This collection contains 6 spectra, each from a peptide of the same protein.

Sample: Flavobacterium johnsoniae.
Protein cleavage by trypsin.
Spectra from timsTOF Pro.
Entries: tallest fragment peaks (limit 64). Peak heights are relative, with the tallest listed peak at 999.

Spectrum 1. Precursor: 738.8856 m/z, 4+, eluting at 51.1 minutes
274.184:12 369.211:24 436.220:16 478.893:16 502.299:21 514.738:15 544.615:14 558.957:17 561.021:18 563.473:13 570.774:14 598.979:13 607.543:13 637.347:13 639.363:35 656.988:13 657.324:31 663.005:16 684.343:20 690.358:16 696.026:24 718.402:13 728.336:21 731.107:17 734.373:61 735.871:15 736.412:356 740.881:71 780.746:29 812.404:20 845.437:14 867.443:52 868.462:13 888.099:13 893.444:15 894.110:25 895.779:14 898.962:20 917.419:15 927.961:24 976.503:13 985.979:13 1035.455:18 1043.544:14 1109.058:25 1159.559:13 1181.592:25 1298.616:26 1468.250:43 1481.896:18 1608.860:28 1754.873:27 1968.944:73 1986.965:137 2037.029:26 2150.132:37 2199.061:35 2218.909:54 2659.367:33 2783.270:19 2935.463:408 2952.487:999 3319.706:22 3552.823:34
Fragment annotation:
- y2, 274.184
- y4, 502.299
- b9-17^2+, 514.738
- b10-18^2+, 570.774
- y15^3+, 598.979
- y5, 639.363
- b17^3+, 663.005
- b18^3+, 696.026
- y6-18, 718.402
- precursor-18^4+, 734.373
- y6, 736.412
- y13^2+, 740.881
- y7, 867.443
- b16-18^2+, 927.961
- b18^2+, 1043.544
- b19^2+, 1109.058
- y10, 1181.592
- y14, 1608.860
- b15-17, 1754.873
- b17-18, 1968.944
- b17, 1986.965
- y17, 2037.029
- y18, 2150.132
- b19-18, 2199.061
- precursor, 2952.487
Peptide: QNDEKTSLEIWKDALTNVMPHVEVR
Est. probability: 90%

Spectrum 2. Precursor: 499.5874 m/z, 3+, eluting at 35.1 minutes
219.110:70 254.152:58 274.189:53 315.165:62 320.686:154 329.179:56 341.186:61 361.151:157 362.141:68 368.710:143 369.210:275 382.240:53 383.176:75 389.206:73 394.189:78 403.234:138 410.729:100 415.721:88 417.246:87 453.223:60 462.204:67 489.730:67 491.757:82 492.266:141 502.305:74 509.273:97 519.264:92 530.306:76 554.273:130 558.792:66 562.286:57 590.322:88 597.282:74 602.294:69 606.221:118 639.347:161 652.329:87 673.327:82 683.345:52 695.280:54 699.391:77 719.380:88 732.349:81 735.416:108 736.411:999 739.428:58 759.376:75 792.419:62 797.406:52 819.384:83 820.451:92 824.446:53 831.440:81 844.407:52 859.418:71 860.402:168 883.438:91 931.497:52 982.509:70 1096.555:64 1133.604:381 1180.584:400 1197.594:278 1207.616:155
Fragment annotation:
- y2, 274.189
- internal TNV, 315.165
- internal LTN, 329.179
- internal NVM(ox), 361.151
- y6^2+, 368.710
- y3, 403.234
- internal TNVM(ox), 462.204
- b9-17^2+, 489.730
- y8^2+, 491.757
- y4, 502.305
- b6-17, 597.282
- y5, 639.347
- y6-17, 719.380
- y6, 736.411
- y7, 883.438
- y8, 982.509
- y9, 1096.555
- y10-64, 1133.604
- y10-17, 1180.584
- y10, 1197.594
Peptide: DALTNVM(ox)PHVEVR
Est. probability: 99%

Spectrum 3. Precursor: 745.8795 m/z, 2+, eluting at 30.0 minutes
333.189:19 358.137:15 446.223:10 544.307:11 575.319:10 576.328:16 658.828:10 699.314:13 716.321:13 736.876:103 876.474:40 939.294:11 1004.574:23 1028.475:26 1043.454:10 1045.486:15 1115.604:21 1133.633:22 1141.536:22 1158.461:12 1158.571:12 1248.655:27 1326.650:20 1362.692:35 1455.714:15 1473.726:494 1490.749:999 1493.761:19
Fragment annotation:
- y2, 333.189
- b3, 358.137
- y4, 575.319
- b6, 716.321
- precursor-18^2+, 736.876
- y7, 876.474
- y8, 1004.574
- b9, 1045.486
- y9-18, 1115.604
- y9, 1133.633
- b10-17, 1141.536
- b10, 1158.571
- y10, 1248.655
- b11-18, 1326.650
- y11, 1362.692
- precursor, 1490.749
Peptide: QNDEKTSLEIWK
Est. probability: 99%

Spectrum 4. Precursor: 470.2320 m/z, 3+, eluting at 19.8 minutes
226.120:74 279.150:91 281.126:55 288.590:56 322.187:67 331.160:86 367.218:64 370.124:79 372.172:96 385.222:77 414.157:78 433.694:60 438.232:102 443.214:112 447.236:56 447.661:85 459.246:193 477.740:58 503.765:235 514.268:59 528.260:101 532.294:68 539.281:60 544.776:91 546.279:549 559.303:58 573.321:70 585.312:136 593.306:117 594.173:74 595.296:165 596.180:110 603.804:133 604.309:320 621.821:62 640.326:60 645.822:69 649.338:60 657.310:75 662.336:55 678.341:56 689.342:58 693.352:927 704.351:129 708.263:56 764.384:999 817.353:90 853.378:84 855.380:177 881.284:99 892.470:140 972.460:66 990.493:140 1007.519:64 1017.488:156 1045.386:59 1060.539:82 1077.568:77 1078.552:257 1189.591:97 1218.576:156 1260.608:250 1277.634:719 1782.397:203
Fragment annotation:
- y2, 322.187
- internal ANKA, 385.222
- y7-17^2+, 438.232
- y3, 459.246
- y8^2+, 503.765
- y9^2+, 539.281
- y4, 546.279
- y10-17^2+, 595.296
- y10^2+, 603.804
- y5, 693.352
- y6, 764.384
- y7, 892.470
- y9-17, 1060.539
- y9, 1077.568
- y11-17, 1260.608
- y11, 1277.634
Peptide: MAEANKAFSHFR
Est. probability: 99%

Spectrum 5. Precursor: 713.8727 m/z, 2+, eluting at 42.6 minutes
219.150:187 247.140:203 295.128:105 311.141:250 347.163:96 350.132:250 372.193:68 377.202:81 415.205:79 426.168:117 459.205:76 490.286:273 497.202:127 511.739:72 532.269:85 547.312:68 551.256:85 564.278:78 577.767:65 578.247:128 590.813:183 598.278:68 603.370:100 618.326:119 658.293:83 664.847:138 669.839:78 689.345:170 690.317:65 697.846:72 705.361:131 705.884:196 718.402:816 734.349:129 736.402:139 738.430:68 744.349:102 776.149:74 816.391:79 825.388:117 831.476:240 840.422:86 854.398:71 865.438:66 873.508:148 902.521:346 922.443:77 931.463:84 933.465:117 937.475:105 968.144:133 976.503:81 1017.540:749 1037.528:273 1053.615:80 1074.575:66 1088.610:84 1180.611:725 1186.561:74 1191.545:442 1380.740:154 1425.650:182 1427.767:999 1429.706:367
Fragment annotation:
- a2, 219.150
- b2, 247.140
- internal YDA, 350.132
- y3, 377.202
- internal FYD, 426.168
- y4, 490.286
- internal FYDA, 497.202
- y10^2+, 590.813
- y5, 603.370
- precursor-17^2+, 705.361
- y6, 718.402
- y7, 831.476
- y8, 902.521
- b8, 937.475
- y9, 1017.540
- y10, 1180.611
Peptide: VFYDAIDIIETK
Est. probability: 99%

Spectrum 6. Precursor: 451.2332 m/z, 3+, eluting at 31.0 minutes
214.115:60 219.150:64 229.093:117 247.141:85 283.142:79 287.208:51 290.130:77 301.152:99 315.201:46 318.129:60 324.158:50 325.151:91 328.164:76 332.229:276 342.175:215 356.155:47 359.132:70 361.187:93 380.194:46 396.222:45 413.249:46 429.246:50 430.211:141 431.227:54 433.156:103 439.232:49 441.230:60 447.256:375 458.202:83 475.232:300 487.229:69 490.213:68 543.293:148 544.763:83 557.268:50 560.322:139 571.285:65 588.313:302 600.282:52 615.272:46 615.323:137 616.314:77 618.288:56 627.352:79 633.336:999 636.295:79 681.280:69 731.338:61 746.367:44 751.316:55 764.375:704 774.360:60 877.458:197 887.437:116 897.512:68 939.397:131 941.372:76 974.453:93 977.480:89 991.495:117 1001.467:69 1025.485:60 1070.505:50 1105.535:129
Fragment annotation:
- a2, 219.150
- internal NN, 229.093
- b2, 247.141
- internal MW-28, 290.130
- internal DGK, 301.152
- y3-17, 315.201
- internal MW, 318.129
- internal VNN, 328.164
- y3, 332.229
- internal NNL, 342.175
- internal WDG, 359.132
- b3, 361.187
- y4-18, 429.246
- internal MWD, 433.156
- y7^2+, 439.232
- y4, 447.256
- b4-17, 458.202
- b4, 475.232
- internal WDGK, 487.229
- y9-17^2+, 544.763
- a5, 560.322
- b5-17, 571.285
- b5, 588.313
- y5-18, 615.323
- y5-17, 616.314
- y5, 633.336
- y6-18, 746.367
- y6, 764.375
- y7, 877.458
- y8, 991.495
- y9, 1105.535
Peptide: FVNNLMWDGKK
Est. probability: 99%

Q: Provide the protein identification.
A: Small ribosomal subunit protein uS7 (rpsG, A5FMY4).

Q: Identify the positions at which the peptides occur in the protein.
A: FVNNLMWDGKK (25-35), VFYDAIDIIETK (41-52), QNDEKTSLEIWK (54-65), QNDEKTSLEIWKDALTNVMPHVEVR (54-78), DALTNVMPHVEVR (66-78), MAEANKAFSHFR (146-157).

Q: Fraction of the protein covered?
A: 38% of the protein: 60 of 158 residues.